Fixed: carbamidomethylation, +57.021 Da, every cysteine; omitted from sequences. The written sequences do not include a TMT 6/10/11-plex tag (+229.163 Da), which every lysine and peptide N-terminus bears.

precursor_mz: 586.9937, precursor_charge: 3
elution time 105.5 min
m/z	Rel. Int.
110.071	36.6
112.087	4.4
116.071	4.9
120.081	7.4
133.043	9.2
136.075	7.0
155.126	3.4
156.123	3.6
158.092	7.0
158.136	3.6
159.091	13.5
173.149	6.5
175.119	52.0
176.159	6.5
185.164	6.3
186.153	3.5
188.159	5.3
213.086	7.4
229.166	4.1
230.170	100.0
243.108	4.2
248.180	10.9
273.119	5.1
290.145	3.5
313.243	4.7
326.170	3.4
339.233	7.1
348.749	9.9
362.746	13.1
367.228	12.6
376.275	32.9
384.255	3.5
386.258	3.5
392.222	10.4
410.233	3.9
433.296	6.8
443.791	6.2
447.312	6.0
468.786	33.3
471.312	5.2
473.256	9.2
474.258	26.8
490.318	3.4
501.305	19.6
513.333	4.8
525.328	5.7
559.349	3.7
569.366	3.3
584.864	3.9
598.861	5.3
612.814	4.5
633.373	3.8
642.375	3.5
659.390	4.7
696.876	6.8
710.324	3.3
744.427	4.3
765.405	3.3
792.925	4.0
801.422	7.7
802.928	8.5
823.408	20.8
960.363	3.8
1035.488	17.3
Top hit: HKPDLFSWDR, almost certain, 99%
PTMs: only the fixed ones
Molecular formula: C76[13C]8H125N19[15N]2O20
Error: -1.5 ppm
Share of listed intensity explained: 56%
Cleavages seen: 8 of 9
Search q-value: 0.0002
Order not fixed by the main ion series: P3-D4
Peak labels:
* 110.071 = immonium H
* 112.087 = immonium R-NH3
* 120.081 = immonium F
* 158.092 = y(1)-NH3
* 159.091 = immonium W
* 175.119 = y(1)
* 230.170 = tag ion
* 273.119 = y(2)-NH3
* 290.145 = y(2)
* 326.170 = int PDL
* 339.233 = a(1)
* 362.746 = b(2) 2+
* 367.228 = b(1)
* 468.786 = b(4) 2+
* 525.328 = b(5) 2+
* 598.861 = b(6) 2+
* 633.373 = b(7)-H2O 2+
* 642.375 = b(7) 2+
* 696.876 = y(9) 2+
* 710.324 = y(5)
* 792.925 = b(9) 2+
* 823.408 = y(6)
* 1035.488 = y(8)

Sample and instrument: Species: Mus musculus. Enzyme used for proteolysis: trypsin. The measurements used Q Exactive as the mass spectrometer and HCD for fragmentation.